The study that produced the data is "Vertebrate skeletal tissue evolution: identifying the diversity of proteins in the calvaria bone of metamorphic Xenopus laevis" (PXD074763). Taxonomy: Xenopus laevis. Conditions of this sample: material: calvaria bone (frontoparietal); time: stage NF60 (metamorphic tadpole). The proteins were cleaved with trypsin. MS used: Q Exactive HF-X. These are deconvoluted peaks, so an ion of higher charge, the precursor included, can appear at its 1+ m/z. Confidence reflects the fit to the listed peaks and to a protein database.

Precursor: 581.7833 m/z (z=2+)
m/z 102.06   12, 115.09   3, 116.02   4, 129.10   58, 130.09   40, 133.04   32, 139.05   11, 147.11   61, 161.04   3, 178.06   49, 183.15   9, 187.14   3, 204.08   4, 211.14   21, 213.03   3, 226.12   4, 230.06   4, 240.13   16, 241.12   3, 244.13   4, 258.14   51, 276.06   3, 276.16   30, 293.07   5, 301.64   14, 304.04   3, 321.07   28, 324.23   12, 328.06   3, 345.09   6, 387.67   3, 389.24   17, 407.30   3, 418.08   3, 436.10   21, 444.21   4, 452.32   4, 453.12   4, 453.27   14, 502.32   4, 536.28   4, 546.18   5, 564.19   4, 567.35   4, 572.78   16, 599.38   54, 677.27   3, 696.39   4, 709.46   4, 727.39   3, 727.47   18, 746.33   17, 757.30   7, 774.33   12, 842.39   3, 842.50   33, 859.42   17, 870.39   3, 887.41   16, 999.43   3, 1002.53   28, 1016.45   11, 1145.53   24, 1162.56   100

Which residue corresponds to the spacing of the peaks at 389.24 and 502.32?
With a residue mass of 113.08, leucine or isoleucine (L/I) matches the gap of 113.08.

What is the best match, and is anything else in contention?
C[Carbamidomethyl]C[Carbamidomethyl]DKPLLEK
Confidence: secure, 99%
Competing matches: nothing close

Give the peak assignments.
| m/z | ion |
|---|---|
| 102.06 | immonium E |
| 129.10 | y1-H2O |
| 130.09 | y1-NH3 |
| 133.04 | a1 |
| 147.11 | y1 |
| 183.15 | int(PL-CO) |
| 211.14 | int(PL) |
| 244.13 | int(DK) |
| 258.14 | y2-H2O |
| 276.06 | int(C[Carbamidomethyl]D) |
| 276.16 | y2 |
| 293.07 | a2 |
| 321.07 | b2 |
| 324.23 | int(PLL) |
| 387.67 | b6++ |
| 389.24 | y3 |
| 418.08 | b3-H2O |
| 436.10 | b3 |
| 444.21 | b7++ |
| 452.32 | int(KPLL) |
| 453.27 | int(PLLE) |
| 502.32 | y4 |
| 546.18 | b4-H2O |
| 564.19 | b4 |
| 572.78 | precursor-H2O++ |
| 599.38 | y5 |
| 709.46 | y6-H2O |
| 727.47 | y6 |
| 746.33 | a6 |
| 757.30 | b6-NH3 |
| 774.33 | b6 |
| 842.50 | y7 |
| 859.42 | a7 |
| 870.39 | b7-NH3 |
| 887.41 | b7 |
| 999.43 | b8-NH3 |
| 1002.53 | y8 |
| 1016.45 | b8 |
| 1162.56 | precursor |

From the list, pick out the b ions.
b2, b3, b4, b6, b7 and b8.